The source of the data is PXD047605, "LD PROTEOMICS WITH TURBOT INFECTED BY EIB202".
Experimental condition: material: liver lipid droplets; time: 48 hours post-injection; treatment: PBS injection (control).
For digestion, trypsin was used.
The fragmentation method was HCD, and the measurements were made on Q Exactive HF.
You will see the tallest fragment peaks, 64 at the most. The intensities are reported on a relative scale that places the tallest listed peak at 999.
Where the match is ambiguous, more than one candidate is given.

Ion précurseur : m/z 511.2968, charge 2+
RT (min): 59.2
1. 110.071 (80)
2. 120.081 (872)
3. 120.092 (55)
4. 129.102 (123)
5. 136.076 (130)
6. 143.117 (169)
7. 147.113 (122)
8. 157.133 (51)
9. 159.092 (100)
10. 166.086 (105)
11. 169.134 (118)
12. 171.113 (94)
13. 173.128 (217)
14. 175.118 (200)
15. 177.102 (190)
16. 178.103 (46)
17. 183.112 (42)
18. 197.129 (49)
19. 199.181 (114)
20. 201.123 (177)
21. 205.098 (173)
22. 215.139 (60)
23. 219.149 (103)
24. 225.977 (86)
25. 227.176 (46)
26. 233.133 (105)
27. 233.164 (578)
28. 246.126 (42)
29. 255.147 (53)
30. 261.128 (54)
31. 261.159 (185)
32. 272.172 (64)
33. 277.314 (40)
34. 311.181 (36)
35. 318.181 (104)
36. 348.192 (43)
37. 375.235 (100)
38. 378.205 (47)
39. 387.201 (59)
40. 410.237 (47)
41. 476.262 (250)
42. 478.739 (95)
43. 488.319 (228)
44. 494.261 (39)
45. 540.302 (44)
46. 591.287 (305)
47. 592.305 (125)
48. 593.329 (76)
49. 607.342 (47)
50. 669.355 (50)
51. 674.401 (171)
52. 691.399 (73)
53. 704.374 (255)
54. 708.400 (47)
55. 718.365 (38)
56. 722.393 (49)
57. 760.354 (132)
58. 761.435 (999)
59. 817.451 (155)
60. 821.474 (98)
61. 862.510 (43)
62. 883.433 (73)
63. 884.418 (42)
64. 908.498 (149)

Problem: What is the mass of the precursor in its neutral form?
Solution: Take the m/z, subtract 1.00728, multiply what remains by 2, and you get 1020.579 Da.

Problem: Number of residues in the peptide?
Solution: The peptide is 8 residues long.

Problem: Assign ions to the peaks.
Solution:
mz,ion
175.118,y1 +R
375.235,y3 +VT
488.319,y4 +L
674.401,y5 +W
761.435,y6 +S
908.498,y7 +F
261.159,b2 +LF
348.192,b3 +S
233.164,a2
173.128,VT-CO internal
183.112,VT-H2O internal
201.123,VT internal
387.201,SWL internal
120.081,F immonium
159.092,W immonium

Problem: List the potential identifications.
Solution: LFSWLVTR (confidence 0.99)

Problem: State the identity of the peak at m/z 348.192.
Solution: The identity of the m/z 348.192 peak is b3: the first 3 residues (LFS), charge 1+.

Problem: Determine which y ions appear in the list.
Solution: y1, y3, y4, y5, y6 and y7.

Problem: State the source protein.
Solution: Unconventional myosin-Ib (F2P81_021092, A0A6A4S2A2), residues 378 to 385 (shared; other genes: 2).